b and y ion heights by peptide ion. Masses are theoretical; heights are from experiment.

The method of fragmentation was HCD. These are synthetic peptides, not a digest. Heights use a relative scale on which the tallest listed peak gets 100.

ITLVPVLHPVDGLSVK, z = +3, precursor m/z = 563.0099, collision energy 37
m/z 147.113, ab 22, label y1 | m/z 215.139, ab 49, label b2 | m/z 246.181, ab 15, label y2 | m/z 328.223, ab 4, label b3 | m/z 333.213, ab 9, label y3
m/z 407.737, ab 4, label y8^2+ | m/z 476.267, ab 18, label y9^2+ | m/z 503.319, ab 20, label y5 | m/z 532.809, ab 7, label y10^2+ | m/z 582.343, ab 5, label y11^2+
m/z 618.346, ab 19, label y6 | m/z 630.869, ab 45, label y12^2+ | m/z 680.403, ab 4, label y13^2+ | m/z 717.414, ab 8, label y7 | m/z 814.467, ab 100, label y8
m/z 951.526, ab 21, label y9 | m/z 1064.610, ab 9, label y10 | m/z 1163.678, ab 3, label y11 | m/z 1260.731, ab 13, label y12

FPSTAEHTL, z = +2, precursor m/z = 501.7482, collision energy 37
m/z 132.102, ab 52, label y1 | m/z 233.150, ab 57, label y2 | m/z 245.128, ab 36, label b2 | m/z 370.208, ab 80, label y3 | m/z 428.214, ab 29, label y8^2+
m/z 499.251, ab 21, label y4 | m/z 570.288, ab 23, label y5 | m/z 671.336, ab 34, label y6 | m/z 758.368, ab 100, label y7 | m/z 855.421, ab 18, label y8

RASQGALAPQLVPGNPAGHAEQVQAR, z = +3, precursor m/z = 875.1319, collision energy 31
m/z 158.092, ab 1, label b3^2+ | m/z 175.119, ab 4, label y1 | m/z 246.156, ab 2, label y2 | m/z 286.151, ab 1, label b6^2+ | m/z 315.178, ab 1, label b3
m/z 342.693, ab 6, label b7^2+ | m/z 374.215, ab 5, label y3 | m/z 378.212, ab 13, label b8^2+ | m/z 426.738, ab 6, label b9^2+ | m/z 443.236, ab 1, label b4
m/z 469.744, ab 8, label y8^2+ | m/z 473.283, ab 3, label y4 | m/z 490.767, ab 32, label b10^2+ | m/z 498.254, ab 6, label y9^2+ | m/z 500.258, ab 1, label b5
m/z 547.309, ab 32, label b11^2+ | m/z 571.295, ab 6, label b6 | m/z 582.299, ab 39, label y11^2+ | m/z 596.844, ab 5, label b12^2+ | m/z 601.342, ab 8, label y5
m/z 639.321, ab 7, label y12^2+ | m/z 667.832, ab 3, label y13^2+ | m/z 684.379, ab 16, label b7 | m/z 716.358, ab 100, label y14^2+ | m/z 730.384, ab 9, label y6
m/z 755.416, ab 84, label b8 | m/z 765.892, ab 7, label y15^2+ | m/z 779.428, ab 1, label b16^2+ | m/z 801.421, ab 16, label y7 | m/z 852.469, ab 1, label b9
m/z 911.987, ab 1, label b19^2+ | m/z 934.990, ab 2, label y18^2+ | m/z 938.480, ab 7, label y8 | m/z 947.506, ab 1, label b20^2+ | m/z 980.527, ab 38, label b10
m/z 995.502, ab 15, label y9 | m/z 1012.027, ab 1, label b21^2+ | m/z 1066.539, ab 6, label y10 | m/z 1076.056, ab 1, label b22^2+ | m/z 1093.611, ab 20, label b11
m/z 1163.592, ab 29, label y11 | m/z 1192.680, ab 50, label b12 | m/z 1277.635, ab 3, label y12 | m/z 1334.656, ab 6, label y13 | m/z 1346.754, ab 2, label b14
m/z 1431.709, ab 72, label y14 | m/z 1460.797, ab 7, label b15 | m/z 1530.777, ab 3, label y15 | m/z 1628.887, ab 1, label b17 | m/z 1643.861, ab 1, label y16
m/z 1685.908, ab 1, label b18

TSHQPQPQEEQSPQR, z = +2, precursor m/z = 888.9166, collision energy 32
m/z 175.119, ab 2, label y1 | m/z 326.146, ab 20, label b3 | m/z 400.230, ab 2, label y3 | m/z 454.204, ab 39, label b4 | m/z 487.262, ab 1, label y4
m/z 549.762, ab 5, label y9^2+ | m/z 615.321, ab 2, label y5 | m/z 662.318, ab 5, label y11^2+ | m/z 679.316, ab 7, label b6 | m/z 726.347, ab 1, label y12^2+
m/z 744.363, ab 4, label y6 | m/z 794.877, ab 9, label y13^2+ | m/z 873.406, ab 2, label y7 | m/z 1098.517, ab 27, label y9 | m/z 1226.576, ab 2, label y10
m/z 1323.629, ab 100, label y11 | m/z 1451.687, ab 4, label y12

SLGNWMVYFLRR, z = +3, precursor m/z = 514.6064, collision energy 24
m/z 175.119, ab 1, label y1 | m/z 201.123, ab 9, label b2 | m/z 258.145, ab 1, label b3 | m/z 492.776, ab 3, label y7^2+ | m/z 585.816, ab 7, label y8^2+
m/z 642.837, ab 5, label y9^2+ | m/z 671.348, ab 100, label y10^2+ | m/z 727.890, ab 2, label y11^2+

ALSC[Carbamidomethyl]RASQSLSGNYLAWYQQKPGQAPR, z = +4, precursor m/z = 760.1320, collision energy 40
m/z 175.119, ab 37, label y1 | m/z 185.128, ab 25, label b2 | m/z 272.172, ab 14, label y2 | m/z 343.209, ab 11, label y3 | m/z 477.249, ab 5, label y12^3+
m/z 481.230, ab 9, label b9^2+ | m/z 528.289, ab 6, label y5 | m/z 586.812, ab 6, label y10^2+ | m/z 588.292, ab 6, label b5 | m/z 625.342, ab 100, label y6
m/z 659.329, ab 6, label b6 | m/z 679.852, ab 14, label y11^2+ | m/z 715.370, ab 10, label y12^2+ | m/z 746.361, ab 10, label b7 | m/z 874.420, ab 7, label b8
m/z 881.495, ab 21, label y8 | m/z 933.452, ab 13, label b17^2+ | m/z 961.452, ab 17, label b9 | m/z 1009.554, ab 21, label y9 | m/z 1172.617, ab 21, label y10
m/z 1358.696, ab 11, label y11 | m/z 1429.734, ab 8, label y12

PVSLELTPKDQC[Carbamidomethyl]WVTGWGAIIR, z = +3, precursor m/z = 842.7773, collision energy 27
m/z 175.119, ab 12, label y1 | m/z 197.128, ab 45, label b2 | m/z 284.160, ab 30, label b3 | m/z 288.203, ab 4, label y2 | m/z 358.216, ab 4, label y6^2+
m/z 397.245, ab 11, label b4 | m/z 401.287, ab 5, label y3 | m/z 472.324, ab 6, label y4 | m/z 526.287, ab 34, label b5 | m/z 529.346, ab 29, label y5
m/z 639.371, ab 24, label b6 | m/z 684.845, ab 5, label b12^2+ | m/z 715.425, ab 20, label y6 | m/z 740.419, ab 38, label b7 | m/z 772.446, ab 59, label y7
m/z 777.885, ab 13, label b13^2+ | m/z 827.419, ab 7, label b14^2+ | m/z 845.430, ab 5, label y14^2+ | m/z 873.494, ab 100, label y8 | m/z 877.943, ab 8, label b15^2+
m/z 893.956, ab 47, label y15^2+ | m/z 944.480, ab 28, label y16^2+ | m/z 972.562, ab 38, label y9 | m/z 1001.022, ab 24, label y17^2+ | m/z 1065.544, ab 35, label y18^2+
m/z 1122.086, ab 9, label y19^2+ | m/z 1158.642, ab 14, label y10 | m/z 1165.602, ab 63, label y20^2+ | m/z 1215.136, ab 8, label y21^2+ | m/z 1368.683, ab 7, label b12
m/z 1786.906, ab 6, label y15